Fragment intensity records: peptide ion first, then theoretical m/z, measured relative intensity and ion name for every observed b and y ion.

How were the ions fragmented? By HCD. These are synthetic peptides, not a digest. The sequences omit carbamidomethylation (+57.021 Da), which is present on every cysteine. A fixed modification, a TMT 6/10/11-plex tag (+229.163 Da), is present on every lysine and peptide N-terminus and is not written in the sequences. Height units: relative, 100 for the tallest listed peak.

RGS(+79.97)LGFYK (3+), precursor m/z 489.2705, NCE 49
-----
mz 856.51 intens 2 (y5)
mz 743.43 intens 6 (y4)
mz 686.41 intens 4 (y3)
mz 539.34 intens 50 (y2)
mz 443.29 intens 9 (b2)
mz 386.27 intens 13 (b1)
mz 376.28 intens 100 (y1)
mz 305.65 intens 5 (b3(2+))
mz 222.15 intens 31 (b2(2+))
mz 193.64 intens 51 (b1(2+))
-----

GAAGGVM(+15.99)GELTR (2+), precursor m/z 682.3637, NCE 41
-----
mz 975.48 intens 5 (b9)
mz 846.43 intens 3 (b8)
mz 789.41 intens 6 (b7)
mz 642.38 intens 67 (b6)
mz 575.31 intens 22 (y5)
mz 543.31 intens 64 (b5)
mz 518.29 intens 3 (y4)
mz 486.29 intens 22 (b4)
mz 429.27 intens 29 (b3)
mz 389.25 intens 33 (y3)
mz 358.23 intens 38 (b2)
mz 287.19 intens 27 (b1)
mz 276.17 intens 9 (y2)
mz 175.12 intens 100 (y1)
-----

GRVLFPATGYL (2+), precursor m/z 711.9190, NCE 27
-----
mz 1291.74 intens 1 (b10)
mz 1128.67 intens 8 (b9)
mz 1071.65 intens 4 (b8)
mz 970.60 intens 6 (b7)
mz 802.51 intens 16 (b5)
mz 768.39 intens 5 (y7)
mz 646.37 intens 100 (b10(2+))
mz 621.32 intens 20 (y6)
mz 564.84 intens 32 (b9(2+))
mz 542.36 intens 2 (b3)
mz 536.33 intens 18 (b8(2+))
mz 485.81 intens 6 (b7(2+))
mz 453.23 intens 4 (y4)
mz 450.29 intens 4 (b6(2+))
mz 401.76 intens 6 (b5(2+))
mz 352.19 intens 2 (y3)
mz 295.17 intens 12 (y2)
mz 132.10 intens 1 (y1)
-----